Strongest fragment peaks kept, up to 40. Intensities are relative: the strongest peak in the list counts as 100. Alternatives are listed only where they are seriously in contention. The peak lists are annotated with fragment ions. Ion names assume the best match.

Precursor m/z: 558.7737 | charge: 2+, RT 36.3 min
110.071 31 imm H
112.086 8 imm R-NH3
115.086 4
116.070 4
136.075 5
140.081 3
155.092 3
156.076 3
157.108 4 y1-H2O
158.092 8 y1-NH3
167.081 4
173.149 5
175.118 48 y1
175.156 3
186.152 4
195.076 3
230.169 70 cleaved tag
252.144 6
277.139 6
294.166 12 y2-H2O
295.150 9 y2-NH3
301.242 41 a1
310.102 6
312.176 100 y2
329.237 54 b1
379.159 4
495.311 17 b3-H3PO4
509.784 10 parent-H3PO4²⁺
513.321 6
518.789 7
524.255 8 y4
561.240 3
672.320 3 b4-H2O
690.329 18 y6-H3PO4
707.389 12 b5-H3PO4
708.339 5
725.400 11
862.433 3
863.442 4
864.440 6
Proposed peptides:
  [TMT6plex]-VPS[Phospho]PDHR, probability 0.99
Molecular formula: C42[13C]4H75N13[15N]O16P | Error: +0.1 ppm | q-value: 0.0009 | Protein match: Pre-mRNA-splicing factor 38A (PRPF38A, Q8NAV1) | Location: 207-213 | Protein's organism: Homo sapiens | Observed mass: 1115.533 Da | Stretches of unproven order: P2-S3, P4-D5

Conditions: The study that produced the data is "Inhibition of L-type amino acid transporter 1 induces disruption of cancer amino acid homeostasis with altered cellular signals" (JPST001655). Sampled organism(s): Homo sapiens. enzyme=trypsin. Recorded on Q Exactive.